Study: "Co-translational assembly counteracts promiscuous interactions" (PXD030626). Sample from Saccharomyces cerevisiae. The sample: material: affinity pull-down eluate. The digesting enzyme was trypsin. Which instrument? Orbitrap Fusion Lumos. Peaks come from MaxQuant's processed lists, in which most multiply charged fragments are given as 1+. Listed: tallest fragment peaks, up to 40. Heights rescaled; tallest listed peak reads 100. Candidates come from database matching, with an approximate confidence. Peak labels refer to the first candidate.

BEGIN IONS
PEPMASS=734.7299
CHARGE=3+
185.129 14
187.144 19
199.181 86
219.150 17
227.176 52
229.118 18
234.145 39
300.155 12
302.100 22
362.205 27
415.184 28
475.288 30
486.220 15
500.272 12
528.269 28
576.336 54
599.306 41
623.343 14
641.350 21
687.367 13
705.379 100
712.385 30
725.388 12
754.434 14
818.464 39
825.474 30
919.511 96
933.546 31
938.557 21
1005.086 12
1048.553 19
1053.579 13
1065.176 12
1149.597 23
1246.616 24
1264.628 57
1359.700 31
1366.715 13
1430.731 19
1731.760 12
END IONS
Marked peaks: {"234.145": "y2+ +SK", "362.205": "y3+ +Q", "475.288": "y4+ +L", "576.336": "y5+ +T", "705.379": "y6+ +E", "818.464": "y7+ +L", "919.511": "y8+ +T", "1048.553": "y9+ +E", "1149.597": "y10+ +T", "1264.628": "y11+ +D", "227.176": "b2+ +LL", "641.350": "b6+", "754.434": "b7+ +L", "825.474": "b8+ +A", "938.557": "b9+ +L", "1053.579": "b10+ +D", "687.367": "y6-H2O+", "1246.616": "y11-H2O+", "1359.700": "y12-H2O+", "1430.731": "y13-H2O+", "623.343": "b6-H2O+", "1366.715": "b13-H2O+", "199.181": "a2+", "185.129": "int(AL)", "229.118": "int(ID)", "300.155": "int(DAL)", "302.100": "int(DDA)", "415.184": "int(IDDA)"}
Proposed peptides:
- LLIDDALALDTETLETLQSK (0.99)
PTMs: none | Calculated monoisotopic mass: 2201.1679 Da | Source protein: Protein SQS1 (SQS1, P53866) | Residues: 539-558 | Species: Saccharomyces cerevisiae | Measured neutral mass: 2201.168 Da | Order not shown by the fragments: I3-A6, S19-K20